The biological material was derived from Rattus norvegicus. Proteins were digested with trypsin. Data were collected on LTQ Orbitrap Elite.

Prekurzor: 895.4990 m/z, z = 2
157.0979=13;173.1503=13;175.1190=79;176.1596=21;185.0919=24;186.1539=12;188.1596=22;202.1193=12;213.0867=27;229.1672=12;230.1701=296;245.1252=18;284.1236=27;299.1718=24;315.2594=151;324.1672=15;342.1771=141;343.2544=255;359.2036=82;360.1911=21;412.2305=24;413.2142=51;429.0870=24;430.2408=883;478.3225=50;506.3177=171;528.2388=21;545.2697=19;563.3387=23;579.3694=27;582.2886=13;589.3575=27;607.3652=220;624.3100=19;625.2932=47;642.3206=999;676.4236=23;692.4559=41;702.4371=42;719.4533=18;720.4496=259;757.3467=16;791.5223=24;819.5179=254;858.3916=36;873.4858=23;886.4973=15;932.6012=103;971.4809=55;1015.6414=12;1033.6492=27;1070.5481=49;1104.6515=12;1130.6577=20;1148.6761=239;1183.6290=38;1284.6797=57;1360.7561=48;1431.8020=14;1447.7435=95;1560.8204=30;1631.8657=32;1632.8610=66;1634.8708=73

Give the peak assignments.
157.0979 is int(PS-CO); 175.1190 is y1; 185.0919 is int(PS); 213.0867 is int(DP); 230.1701 is tag ion; 245.1252 is y2-NH3; 284.1236 is int(PDA); 315.2594 is a1; 342.1771 is y3-NH3; 343.2544 is b1; 359.2036 is y3; 412.2305 is y4-H2O; 413.2142 is y4-NH3; 430.2408 is y4; 478.3225 is a2; 506.3177 is b2; 528.2388 is y5-NH3; 545.2697 is y5; 579.3694 is a3; 589.3575 is b3-H2O; 607.3652 is b3; 624.3100 is y6-H2O; 625.2932 is y6-NH3; 642.3206 is y6; 692.4559 is a4; 702.4371 is b4-H2O; 720.4496 is b4; 757.3467 is y7; 791.5223 is a5; 819.5179 is b5; 858.3916 is y8; 886.4973 is prec-H2O^2; 932.6012 is b6; 971.4809 is y9; 1015.6414 is b7-H2O; 1033.6492 is b7; 1070.5481 is y10; 1130.6577 is b8-H2O; 1148.6761 is b8; 1183.6290 is y11; 1284.6797 is y12; 1360.7561 is b10; 1431.8020 is b11; 1447.7435 is y13

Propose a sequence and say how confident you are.
- [TMT6plex]-LYTLVLTDPDAPSR, 99%

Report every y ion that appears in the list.
y1, y3, y4, y5, y6, y7, y8, y9, y10, y11, y12 and y13.

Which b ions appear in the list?
b1, b2, b3, b4, b5, b6, b7, b8, b10 and b11.